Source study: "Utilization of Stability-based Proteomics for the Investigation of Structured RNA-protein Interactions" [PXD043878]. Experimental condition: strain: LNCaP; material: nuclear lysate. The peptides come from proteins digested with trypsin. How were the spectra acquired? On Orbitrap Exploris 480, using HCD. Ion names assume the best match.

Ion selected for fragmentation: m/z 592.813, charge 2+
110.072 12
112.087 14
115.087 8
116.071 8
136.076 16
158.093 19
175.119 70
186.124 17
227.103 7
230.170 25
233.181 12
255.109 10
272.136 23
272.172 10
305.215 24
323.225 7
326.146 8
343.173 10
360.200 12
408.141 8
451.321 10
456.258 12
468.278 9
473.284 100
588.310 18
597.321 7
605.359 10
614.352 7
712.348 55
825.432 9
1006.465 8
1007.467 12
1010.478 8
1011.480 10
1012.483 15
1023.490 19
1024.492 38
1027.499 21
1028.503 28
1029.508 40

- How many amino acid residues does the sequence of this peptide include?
  7 residues in total.

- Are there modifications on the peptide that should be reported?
  Yes. To be listed: a TMTpro tag on the N-terminus.

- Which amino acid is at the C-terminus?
  Arginine [R].

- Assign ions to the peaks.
  y1+ +R = 175.119, y3+ +AN = 360.200, y4+ +I = 473.284, y5+ +D = 588.310, b1+ +[TMTpro]-Y = 468.278, b2+ +E = 597.321, b3+ +D = 712.348, b4+ +I = 825.432, y1-NH3+ = 158.093, y2-NH3+ = 272.136, y3-NH3+ = 343.173, y4-NH3+ = 456.258, imm R-NH3 = 112.087, imm Y = 136.076, intact tag = 305.215

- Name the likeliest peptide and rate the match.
  [TMTpro]-YEDIANR
Confidence: 98%

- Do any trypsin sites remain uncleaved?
  No missed cleavages.

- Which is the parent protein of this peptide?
  Keratin, type II cytoskeletal 75 (KRT75, O95678), residues 327 to 333; number of other genes with the same peptide: 1.